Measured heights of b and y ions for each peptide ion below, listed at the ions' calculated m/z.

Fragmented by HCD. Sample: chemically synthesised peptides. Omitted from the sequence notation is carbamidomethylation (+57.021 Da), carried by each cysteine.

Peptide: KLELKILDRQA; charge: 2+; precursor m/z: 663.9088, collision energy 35
218.1135 3 y(2)
242.1863 28 b(2)
371.2289 30 b(3)
374.2146 54 y(3)
422.2560 9 y(7)++
478.7980 9 y(8)++
484.3130 25 b(4)
489.2416 22 y(4)
543.3193 17 y(9)++
555.3557 9 b(9)++
599.8613 17 y(10)++
602.3256 65 y(5)
612.4079 14 b(5)
619.3850 6 b(10)++
715.4097 100 y(6)
725.4920 7 b(6)
838.5760 3 b(7)
843.5047 75 y(7)
953.6030 4 b(8)
956.5887 48 y(8)
1085.6313 51 y(9)
1198.7155 28 y(10)

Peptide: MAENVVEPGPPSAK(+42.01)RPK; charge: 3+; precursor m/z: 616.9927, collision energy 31
147.1128 1 y(1)
203.0849 15 b(2)
244.1656 2 y(2)
332.1275 7 b(3)
400.2667 2 y(3)
413.2507 3 y(7)++
446.1704 5 b(4)
461.7771 33 y(8)++
490.2878 9 y(9)++
538.8142 100 y(10)++
545.2388 7 b(5)
603.3355 10 y(11)++
641.4093 2 y(5)
644.3073 1 b(6)
652.8697 15 y(12)++
702.4039 7 y(13)++
728.4413 3 y(6)
759.4254 9 y(14)++
773.3498 2 b(7)
823.9467 11 y(15)++
825.4941 21 y(7)
859.4652 8 y(16)++
922.5469 8 y(8)
927.4241 1 b(9)
979.5684 6 y(9)
1076.6211 32 y(10)
1205.6637 7 y(11)
1304.7321 3 y(12)

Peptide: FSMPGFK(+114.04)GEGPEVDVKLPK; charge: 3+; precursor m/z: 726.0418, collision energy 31
147.1128 6 y(1)
235.1077 30 b(2)
244.1656 34 y(2)
357.2496 8 y(3)
399.7578 2 y(7)++
485.3446 5 y(4)
512.8055 11 y(9)++
541.3162 7 y(10)++
584.4130 9 y(5)
634.3483 5 y(12)++
699.4399 13 y(6)
755.4172 10 y(13)++
798.5084 10 y(7)
828.9514 5 y(14)++
857.4622 9 y(15)++
905.9885 100 y(16)++
927.5510 3 y(8)
971.5088 10 y(17)++
1015.0248 7 y(18)++
1015.5062 7 b(18)++
1024.6038 8 y(9)
1081.6252 5 y(10)

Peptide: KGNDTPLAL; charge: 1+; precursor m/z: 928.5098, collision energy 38
186.1237 15 b(2)
203.1390 13 y(2)
300.1666 100 b(3)
316.2231 12 y(3)
413.2758 41 y(4)
415.1936 94 b(4)
516.2413 68 b(5)
726.3781 17 b(7)
797.4152 33 b(8)

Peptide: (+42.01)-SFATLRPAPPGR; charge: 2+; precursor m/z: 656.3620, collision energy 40
175.1190 63 y(1)
232.1404 3 y(2)
277.1183 23 b(2)
297.6715 3 y(6)++
329.1932 9 y(3)
348.1554 40 b(3)
359.6978 4 b(6)++
375.7221 3 y(7)++
426.2459 37 y(4)
432.2641 4 y(8)++
449.2031 21 b(4)
482.7880 3 y(9)++
497.2831 7 y(5)
518.3065 3 y(10)++
562.2872 1 b(5)
591.8408 2 y(11)++
594.3358 100 y(6)
718.3882 16 b(6)
815.4410 2 b(7)
863.5210 1 y(8)
886.4781 24 b(8)
983.5309 2 b(9)
1137.6051 8 b(11)

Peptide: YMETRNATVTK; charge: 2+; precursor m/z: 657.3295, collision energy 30
147.1128 44 y(1)
248.1605 100 y(2)
295.1111 11 b(2)
347.2289 11 y(3)
445.7563 22 y(8)++
575.7979 22 y(10)++
866.3825 11 b(7)
967.4302 44 b(8)
1019.5480 22 y(9)
1066.4987 89 b(9)
1167.5463 44 b(10)

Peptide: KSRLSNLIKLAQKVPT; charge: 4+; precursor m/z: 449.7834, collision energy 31
120.0655 10 y(1)
217.1183 100 y(2)
286.6738 2 y(5)++
316.1867 4 y(3)
322.1923 2 y(6)++
343.7008 3 b(6)++
378.7343 2 y(7)++
385.2520 4 b(10)+++
400.2429 15 b(7)++
408.9311 4 b(11)+++
442.7818 13 y(8)++
444.2816 4 y(4)
456.7849 11 b(8)++
494.3156 9 b(13)+++
499.3239 5 y(9)++
520.8324 3 b(9)++
527.3384 15 b(14)+++
527.6664 14 y(14)+++
556.6771 17 y(15)+++
572.3402 7 y(5)
577.3744 5 b(10)++
612.8929 5 b(11)++
643.3774 8 y(6)
676.9222 14 b(12)++
740.9697 7 b(13)++
756.4614 4 y(7)
799.4785 8 b(7)
884.5564 4 y(8)
912.5625 9 b(8)

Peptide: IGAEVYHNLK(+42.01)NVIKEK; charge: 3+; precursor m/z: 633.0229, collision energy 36
147.1128 19 y(1)
171.1128 63 b(2)
242.1499 9 b(3)
276.1554 26 y(2)
404.2504 56 y(3)
517.3344 28 y(4)
632.8723 34 y(10)++
714.4039 27 y(11)++
730.4457 23 y(6)
763.9381 30 y(12)++
863.9780 19 y(14)++
884.4261 17 b(8)
892.4887 100 y(15)++
900.5513 20 y(7)
997.5101 7 b(9)
1013.6354 14 y(8)
1127.6783 45 y(9)
1264.7372 35 y(10)
1380.7271 17 b(12)
1427.8005 9 y(11)

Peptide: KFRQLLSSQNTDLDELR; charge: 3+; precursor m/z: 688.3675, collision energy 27
138.5890 2 b(2)++
175.1190 29 y(1)
288.2030 64 y(2)
337.2108 20 b(5)++
393.7529 48 b(6)++
417.2456 47 y(3)
432.2718 6 b(3)
437.2689 36 b(7)++
480.7849 30 b(8)++
532.2725 54 y(4)
544.8142 71 b(9)++
552.2700 9 y(9)++
560.3303 7 b(4)
595.7860 7 y(10)++
601.8356 60 b(10)++
645.3566 80 y(5)
652.3595 30 b(11)++
673.4144 18 b(5)
709.8730 38 b(12)++
760.3835 99 y(6)
766.4150 9 b(13)++
786.4985 32 b(6)
816.4154 4 y(14)++
823.9285 18 b(14)++
861.4312 83 y(7)
873.5305 16 b(7)
888.4498 20 b(15)++
894.4659 12 y(15)++
960.5625 17 b(8)
968.0002 22 y(16)++
975.4742 100 y(8)
1088.6211 12 b(9)
1103.5327 12 y(9)
1190.5648 11 y(10)
1277.5968 11 y(11)

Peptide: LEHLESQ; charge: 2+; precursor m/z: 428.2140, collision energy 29
147.0764 84 y(1)
234.1084 52 y(2)
243.1339 8 b(2)
311.6634 8 b(5)++
355.1794 12 b(6)++
380.1928 95 b(3)
493.2769 39 b(4)
622.3195 100 b(5)
709.3515 56 b(6)